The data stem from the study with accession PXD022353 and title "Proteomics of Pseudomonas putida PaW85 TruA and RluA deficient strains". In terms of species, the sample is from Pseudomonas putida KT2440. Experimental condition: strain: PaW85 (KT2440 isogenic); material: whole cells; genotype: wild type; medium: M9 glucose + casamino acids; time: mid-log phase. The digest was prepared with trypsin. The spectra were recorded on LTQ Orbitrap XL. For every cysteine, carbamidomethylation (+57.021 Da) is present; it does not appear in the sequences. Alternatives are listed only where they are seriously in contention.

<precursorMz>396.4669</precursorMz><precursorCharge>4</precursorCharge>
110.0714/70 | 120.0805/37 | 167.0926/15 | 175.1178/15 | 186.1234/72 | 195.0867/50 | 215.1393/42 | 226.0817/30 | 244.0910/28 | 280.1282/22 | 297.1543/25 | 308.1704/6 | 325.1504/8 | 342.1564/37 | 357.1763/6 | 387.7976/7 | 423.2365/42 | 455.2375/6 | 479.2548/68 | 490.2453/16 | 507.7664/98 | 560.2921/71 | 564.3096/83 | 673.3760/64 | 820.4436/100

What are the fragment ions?
175.1178 (y1 +R), 423.2365 (y3 +FT), 560.2921 (y4 +H), 673.3760 (y5 +L), 820.4436 (y6 +F), 479.2548 (y7^2 +H), 507.7664 (y8^2 +G), 564.3096 (y9^2 +L), 357.1763 (b3 +IEN), 215.1393 (a2), 167.0926 (int GH-CO), 195.0867 (int GH), 226.0817 (int EN-H2O), 244.0910 (int EN), 308.1704 (int LGH), 342.1564 (int GHF), 455.2375 (int LGHF), 110.0714 (H immonium), 120.0805 (F immonium)

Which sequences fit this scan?
IENVLGHFLHFTR, secure

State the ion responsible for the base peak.
The ion observed at m/z 820.4436 is y6. It represents the last 6 residues (FLHFTR), charge 1+.